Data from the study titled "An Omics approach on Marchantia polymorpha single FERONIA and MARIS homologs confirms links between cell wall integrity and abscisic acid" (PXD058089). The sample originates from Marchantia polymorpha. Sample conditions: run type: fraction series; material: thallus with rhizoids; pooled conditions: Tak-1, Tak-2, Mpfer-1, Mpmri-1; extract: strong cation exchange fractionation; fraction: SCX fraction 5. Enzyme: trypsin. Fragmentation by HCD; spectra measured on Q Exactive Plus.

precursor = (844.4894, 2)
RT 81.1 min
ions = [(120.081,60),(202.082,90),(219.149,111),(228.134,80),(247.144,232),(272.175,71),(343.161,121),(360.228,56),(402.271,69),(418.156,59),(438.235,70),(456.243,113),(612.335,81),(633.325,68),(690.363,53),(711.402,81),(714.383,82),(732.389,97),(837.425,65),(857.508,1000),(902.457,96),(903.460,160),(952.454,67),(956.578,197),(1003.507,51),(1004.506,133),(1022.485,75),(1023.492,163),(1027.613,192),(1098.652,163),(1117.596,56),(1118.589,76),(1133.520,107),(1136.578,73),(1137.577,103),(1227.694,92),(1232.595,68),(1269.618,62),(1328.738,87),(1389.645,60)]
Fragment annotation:
857.508 y9
247.144 b2
956.578 y10
1027.613 y11
1098.652 y12
219.149 a2
732.389 b7
1227.694 y13
1328.738 y14
714.383 b7-H2O
402.271 y4
120.081 Imm-F
360.228 b3
Top candidate: VFLTEAAVPGTTVGVVK
ID confidence: 0.99
Calculated monoisotopic mass: 1686.9556 Da
Precursor error: +5.1 ppm
Bond coverage: 8 of 16
Measured neutral mass: 1686.964 Da
Stretches of unproven order: V1-F2, P9-V13, G14-K17
Likely interfering peptide: QDVIVGMGLNEDELR, charge 2, m/z 844.42; its peaks: b3 343.161, b4 456.243, b6 612.335, y10 1133.520, y11 1232.595